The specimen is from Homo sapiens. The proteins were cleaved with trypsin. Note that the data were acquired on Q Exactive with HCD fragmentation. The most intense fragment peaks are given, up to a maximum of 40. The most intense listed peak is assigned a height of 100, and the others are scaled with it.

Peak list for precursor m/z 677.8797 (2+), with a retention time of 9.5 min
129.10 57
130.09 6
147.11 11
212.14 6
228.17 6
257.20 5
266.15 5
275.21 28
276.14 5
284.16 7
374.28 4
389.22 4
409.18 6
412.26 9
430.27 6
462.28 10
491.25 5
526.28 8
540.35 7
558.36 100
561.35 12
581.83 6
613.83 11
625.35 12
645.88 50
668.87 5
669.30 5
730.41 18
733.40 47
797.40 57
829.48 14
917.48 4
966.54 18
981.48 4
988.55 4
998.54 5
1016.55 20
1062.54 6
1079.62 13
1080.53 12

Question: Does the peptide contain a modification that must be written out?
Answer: Yes. Modification(s): oxidation on M2.

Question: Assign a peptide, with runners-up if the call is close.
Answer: KM(ox)LHVGDPSVKK (0.99)

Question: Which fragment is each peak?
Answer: 147.11: y1; 275.21: y2; 374.28: y3; 558.36: y5; 730.41: y7; 829.48: y8; 966.54: y9; 1079.62: y10; 613.83: y11²⁺; 276.14: b2; 389.22: b3; 526.28: b4; 625.35: b5; 797.40: b7; 981.48: b9; 491.25: b9²⁺; 129.10: y1-H2O; 130.09: y1-NH3; 257.20: y2-H2O; 540.35: y5-H2O; 581.83: y11-CH4SO²⁺; 212.14: b2-CH4SO; 462.28: b4-CH4SO; 561.35: b5-CH4SO; 733.40: b7-CH4SO; 917.48: b9-CH4SO; 1016.55: b10-CH4SO; 1062.54: b10-H2O; 645.88: p-CH4SO²⁺; 668.87: p-H2O²⁺; 228.17: internal-VK; 266.15: internal-PSV-H2O; 284.16: internal-PSV; 409.18: internal-HVGD; 412.26: internal-PSVK

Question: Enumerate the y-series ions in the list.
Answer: y1, y2, y3, y5, y7, y8, y9, y10 and y11.

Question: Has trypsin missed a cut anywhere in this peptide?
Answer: 2, namely after K1 and K11.

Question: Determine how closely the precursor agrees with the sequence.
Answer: Theory gives m/z 677.8792; the error is then +0.7 ppm.